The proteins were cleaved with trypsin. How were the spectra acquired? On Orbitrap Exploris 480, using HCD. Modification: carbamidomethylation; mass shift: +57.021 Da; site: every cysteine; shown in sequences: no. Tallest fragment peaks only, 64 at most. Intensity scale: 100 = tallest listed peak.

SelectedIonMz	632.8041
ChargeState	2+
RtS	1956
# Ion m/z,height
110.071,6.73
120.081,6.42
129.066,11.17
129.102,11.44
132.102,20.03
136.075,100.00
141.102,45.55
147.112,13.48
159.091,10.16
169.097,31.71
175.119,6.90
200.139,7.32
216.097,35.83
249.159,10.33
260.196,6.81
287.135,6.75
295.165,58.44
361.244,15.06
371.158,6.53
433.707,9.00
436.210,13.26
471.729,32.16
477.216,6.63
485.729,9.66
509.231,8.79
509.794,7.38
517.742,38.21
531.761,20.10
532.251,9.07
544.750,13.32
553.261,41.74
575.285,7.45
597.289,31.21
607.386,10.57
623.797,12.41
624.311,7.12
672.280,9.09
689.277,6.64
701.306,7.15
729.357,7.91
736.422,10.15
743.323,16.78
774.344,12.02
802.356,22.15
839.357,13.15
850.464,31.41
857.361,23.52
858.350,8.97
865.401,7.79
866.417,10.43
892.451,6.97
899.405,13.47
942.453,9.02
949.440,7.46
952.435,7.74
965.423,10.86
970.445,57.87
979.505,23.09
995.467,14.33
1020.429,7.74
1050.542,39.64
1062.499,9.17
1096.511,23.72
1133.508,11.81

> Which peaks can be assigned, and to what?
[(132.102, "y1 +L"), (295.165, "y2 +Y"), (995.467, "y8"), (1096.511, "y9 +T"), (597.289, "y10^2+ +P"), (169.097, "b2 +AP"), (743.323, "b7"), (857.361, "b8 +N"), (970.445, "b9 +I"), (485.729, "b9^2+"), (1133.508, "b10 +Y"), (839.357, "b8-18"), (952.435, "b9-18"), (477.216, "b9-17^2+"), (141.102, "a2"), (942.453, "a9"), (623.797, "p-18^2+"), (672.280, "int PTDDDK"), (136.075, "imm. Y")]

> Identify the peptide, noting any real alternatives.
APTDDDKNIYL (prob. 99%)